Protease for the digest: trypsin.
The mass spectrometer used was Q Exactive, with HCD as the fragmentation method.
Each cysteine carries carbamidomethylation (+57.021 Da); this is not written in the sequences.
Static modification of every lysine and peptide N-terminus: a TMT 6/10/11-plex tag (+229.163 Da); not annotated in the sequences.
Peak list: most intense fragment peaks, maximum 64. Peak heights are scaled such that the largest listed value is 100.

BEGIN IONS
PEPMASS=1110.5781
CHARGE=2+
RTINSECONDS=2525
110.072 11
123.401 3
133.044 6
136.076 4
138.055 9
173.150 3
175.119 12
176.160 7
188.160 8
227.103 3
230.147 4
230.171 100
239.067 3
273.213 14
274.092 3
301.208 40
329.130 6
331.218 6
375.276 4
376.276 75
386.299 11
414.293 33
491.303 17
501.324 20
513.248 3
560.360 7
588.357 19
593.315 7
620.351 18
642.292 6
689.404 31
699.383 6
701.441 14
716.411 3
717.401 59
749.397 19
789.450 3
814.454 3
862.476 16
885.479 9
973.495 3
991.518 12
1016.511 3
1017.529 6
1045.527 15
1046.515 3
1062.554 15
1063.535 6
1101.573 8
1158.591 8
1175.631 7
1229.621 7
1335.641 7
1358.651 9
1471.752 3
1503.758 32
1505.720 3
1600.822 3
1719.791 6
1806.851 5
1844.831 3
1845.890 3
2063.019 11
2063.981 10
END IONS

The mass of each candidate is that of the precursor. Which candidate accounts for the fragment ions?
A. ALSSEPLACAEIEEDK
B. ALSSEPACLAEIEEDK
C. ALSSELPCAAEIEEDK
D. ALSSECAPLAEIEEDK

Answer: B, ALSSEPACLAEIEEDK.

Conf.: 0.99
Peak annotations: 230.171 -> intact tag | 376.276 -> y(1) | 717.401 -> b(5) | 301.208 -> b(1) | 414.293 -> b(2) | 1503.758 -> y(11) | 689.404 -> a(5) | 501.324 -> b(3) | 588.357 -> b(4) | 749.397 -> y(4) | 620.351 -> y(3) | 491.303 -> y(2) | 862.476 -> y(5) | 1062.554 -> y(7) | 1045.527 -> b(8) | 273.213 -> a(1) | 991.518 -> y(6) | 386.299 -> a(2) | 885.479 -> b(7) | 1101.573 -> precursor-H2O^2+ | 1158.591 -> b(9) | 1229.621 -> b(10) | 1175.631 -> y(8) | 560.360 -> a(4) | 329.130 -> int. PAC | 642.292 -> int. PACLAE | 1017.529 -> a(8) | 133.044 -> immonium C(cam) | 699.383 -> b(5)-H2O | 1806.851 -> y(14) | 814.454 -> b(6) | 227.103 -> int. EP | 973.495 -> y(6)-H2O | 1600.822 -> b(13) | 1471.752 -> b(12) | 513.248 -> int. PACLA